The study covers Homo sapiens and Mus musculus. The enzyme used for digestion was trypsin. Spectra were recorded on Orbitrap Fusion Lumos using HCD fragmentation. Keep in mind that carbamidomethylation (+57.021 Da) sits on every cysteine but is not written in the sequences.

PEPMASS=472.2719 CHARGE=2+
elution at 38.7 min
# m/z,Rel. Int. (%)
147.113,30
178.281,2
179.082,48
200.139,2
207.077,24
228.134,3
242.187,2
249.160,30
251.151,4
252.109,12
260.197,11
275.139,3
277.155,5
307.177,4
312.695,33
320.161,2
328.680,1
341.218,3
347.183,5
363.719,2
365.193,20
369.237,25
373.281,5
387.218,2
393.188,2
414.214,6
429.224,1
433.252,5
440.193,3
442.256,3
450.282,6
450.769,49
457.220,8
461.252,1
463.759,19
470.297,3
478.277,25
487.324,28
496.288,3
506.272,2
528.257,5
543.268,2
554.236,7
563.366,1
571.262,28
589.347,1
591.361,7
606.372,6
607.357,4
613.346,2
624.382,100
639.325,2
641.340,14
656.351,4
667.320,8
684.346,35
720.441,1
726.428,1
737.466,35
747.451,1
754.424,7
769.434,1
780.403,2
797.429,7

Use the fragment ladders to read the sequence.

At charge 2+, a precursor m/z of 472.2719 gives a neutral mass of 942.529 Da.

In the y series, reading runs from the C-terminus and begins at water plus a proton (19.018):
y1 147.113: +128.095 = K
y2 260.197: +113.084 = L/I
y3 373.281: +113.084 = L/I
y4 487.324: +114.043 = N
y5 624.382: +137.058 = H
y6 737.466: +113.084 = L/I
From the last y ion to the whole peptide (MH+): 206.07 = Y with the terminal +43.01

The b series goes from the N-terminus, and its starting value is a proton (1.007):
b1 207.077: +206.070 = Y with the terminal +43.01
b2 320.161: +113.084 = L/I
b3 457.220: +137.059 = H
b4 571.262: +114.042 = N
b5 684.346: +113.084 = L/I
b6 797.429: +113.083 = L/I
What is left from the last b ion to MH+ less water: 128.10 = K

[+43.0058]-YIHNLLK matches; calculated mass 942.529 Da. The ladders do not distinguish L from I.

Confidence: probable
Fragment ions: y1 (147.113), a1 (179.082), int. NL-CO (200.139), b1 (207.077), int. NL (228.134), y2-H2O (242.187), int. IH (251.151), int. HN (252.109), y2 (260.197), y5++ (312.695), b2 (320.161), int. NLL (341.218), int. IHN (365.193), y6++ (369.237), y3 (373.281), a3 (429.224), b3 (457.220), precursor-NH3++ (463.759), y4-NH3 (470.297), int. IHNL (478.277), y4 (487.324), a4 (543.268), b4-NH3 (554.236), b4 (571.262), y5-NH3 (607.357), y5 (624.382), a5 (656.351), b5-NH3 (667.320), b5 (684.346), y6-NH3 (720.441), y6 (737.466), a6 (769.434), b6-NH3 (780.403), b6 (797.429)